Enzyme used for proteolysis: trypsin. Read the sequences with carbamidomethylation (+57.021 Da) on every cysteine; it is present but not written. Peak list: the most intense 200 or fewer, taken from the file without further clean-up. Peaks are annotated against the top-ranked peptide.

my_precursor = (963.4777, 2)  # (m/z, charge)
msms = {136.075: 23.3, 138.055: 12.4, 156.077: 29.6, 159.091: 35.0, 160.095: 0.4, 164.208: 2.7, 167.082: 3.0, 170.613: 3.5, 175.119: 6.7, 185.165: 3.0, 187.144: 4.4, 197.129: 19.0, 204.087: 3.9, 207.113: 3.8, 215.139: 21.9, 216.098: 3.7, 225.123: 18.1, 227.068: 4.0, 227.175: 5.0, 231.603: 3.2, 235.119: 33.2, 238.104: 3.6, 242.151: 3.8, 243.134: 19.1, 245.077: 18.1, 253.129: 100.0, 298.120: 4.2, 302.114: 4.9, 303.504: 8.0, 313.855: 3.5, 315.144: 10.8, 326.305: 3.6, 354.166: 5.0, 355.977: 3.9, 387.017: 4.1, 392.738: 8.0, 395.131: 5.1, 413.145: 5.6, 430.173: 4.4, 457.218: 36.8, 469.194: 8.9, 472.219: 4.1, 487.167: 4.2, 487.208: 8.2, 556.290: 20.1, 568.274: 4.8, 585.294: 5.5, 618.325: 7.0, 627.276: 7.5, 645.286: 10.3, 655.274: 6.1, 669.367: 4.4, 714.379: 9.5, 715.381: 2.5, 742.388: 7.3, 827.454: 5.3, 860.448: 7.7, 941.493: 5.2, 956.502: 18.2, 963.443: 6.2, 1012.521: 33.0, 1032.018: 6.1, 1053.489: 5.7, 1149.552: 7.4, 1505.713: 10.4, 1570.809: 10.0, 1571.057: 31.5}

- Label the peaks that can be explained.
  * 156.077 = y1
* 159.091 = imm(W)
* 160.095 = imm(W)+i
* 215.139 = a2
* 225.123 = b2-H2O
* 227.068 = ED-H2O internal
* 235.119 = y2-H2O
* 242.151 = QI internal
* 243.134 = b2
* 245.077 = ED internal
* 253.129 = y2
* 302.114 = DW internal
* 315.144 = WQ internal
* 354.166 = b3-H2O
* 430.173 = DWQ internal
* 457.218 = y4
* 469.194 = b4-H2O
* 487.208 = b4
* 556.290 = y5
* 618.325 = y12-H2O^2
* 655.274 = b5-H2O
* 669.367 = y6
* 827.454 = y8
* 941.493 = y9
* 1012.521 = y10

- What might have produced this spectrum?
  ELEDWQIANGTIVGFPH (prob. 0.99)

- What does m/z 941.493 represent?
  What appears at m/z 941.493 is y9, namely the last 9 residues (NGTIVGFPH), charge 1+.

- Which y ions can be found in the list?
  y1, y2, y4, y5, y6, y8, y9 and y10.

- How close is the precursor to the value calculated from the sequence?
  A theoretical m/z of 963.4732 puts the error at +4.6 ppm.

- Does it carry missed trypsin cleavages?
  No.